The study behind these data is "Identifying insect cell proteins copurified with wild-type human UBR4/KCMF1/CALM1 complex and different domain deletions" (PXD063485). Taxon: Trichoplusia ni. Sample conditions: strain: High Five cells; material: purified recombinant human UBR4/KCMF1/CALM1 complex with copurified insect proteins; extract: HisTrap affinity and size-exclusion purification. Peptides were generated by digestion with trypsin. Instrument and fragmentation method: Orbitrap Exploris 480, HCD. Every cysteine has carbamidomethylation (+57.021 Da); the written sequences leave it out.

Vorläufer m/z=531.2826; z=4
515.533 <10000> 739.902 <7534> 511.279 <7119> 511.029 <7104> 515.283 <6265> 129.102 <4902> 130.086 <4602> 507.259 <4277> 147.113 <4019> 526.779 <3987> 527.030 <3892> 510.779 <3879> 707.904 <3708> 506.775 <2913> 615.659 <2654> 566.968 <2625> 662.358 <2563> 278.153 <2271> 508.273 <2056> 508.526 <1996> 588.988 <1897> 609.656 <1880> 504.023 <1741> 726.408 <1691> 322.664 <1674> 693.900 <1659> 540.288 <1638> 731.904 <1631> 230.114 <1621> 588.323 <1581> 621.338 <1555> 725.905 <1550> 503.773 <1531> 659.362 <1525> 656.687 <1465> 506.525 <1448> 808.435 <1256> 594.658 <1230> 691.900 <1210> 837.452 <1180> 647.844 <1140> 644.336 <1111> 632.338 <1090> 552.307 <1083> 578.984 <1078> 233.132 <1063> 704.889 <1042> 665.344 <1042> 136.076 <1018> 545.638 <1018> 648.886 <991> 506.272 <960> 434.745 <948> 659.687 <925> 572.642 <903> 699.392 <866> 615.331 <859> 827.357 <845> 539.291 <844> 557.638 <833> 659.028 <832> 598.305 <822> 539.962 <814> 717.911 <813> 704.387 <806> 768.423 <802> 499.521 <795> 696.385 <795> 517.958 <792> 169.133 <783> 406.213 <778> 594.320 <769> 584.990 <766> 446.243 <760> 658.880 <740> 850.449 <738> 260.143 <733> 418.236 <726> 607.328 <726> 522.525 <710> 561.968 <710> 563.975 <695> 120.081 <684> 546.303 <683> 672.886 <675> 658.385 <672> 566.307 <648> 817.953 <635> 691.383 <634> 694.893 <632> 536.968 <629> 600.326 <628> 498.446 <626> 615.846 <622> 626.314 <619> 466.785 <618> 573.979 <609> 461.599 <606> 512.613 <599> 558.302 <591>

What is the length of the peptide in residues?
The peptide has 17 residues.

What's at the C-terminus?
That is lysine (K).

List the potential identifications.
M(ox)IRYCSVIRVIAHTQMK [99%]

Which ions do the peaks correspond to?
y1-H2O: 129.102
y1-NH3: 130.086
imm Y: 136.076
y1: 147.113
a2: 233.132
y2-H2O: 260.143
y2: 278.153
y5 2+: 322.664
y3: 406.213
y12 3+: 461.599
y4: 507.259
precursor-CH4SO 4+: 515.283
precursor-CH4SO 4+ isotope: 515.533
precursor-H2O 4+: 526.779
precursor-NH3 4+: 527.030
b13 3+: 539.291
b9 2+: 598.305
b15 3+: 615.659
y15 3+: 621.338
y5-H2O: 626.314
b10 2+: 647.844
y16 3+: 659.028
y16 3+ isotope: 659.362
y12 2+: 691.900
b11 2+: 704.387
b11 2+ isotope: 704.889
b12 2+: 739.902
b13 2+: 808.435
b6: 827.357
b14-NH3 2+: 850.449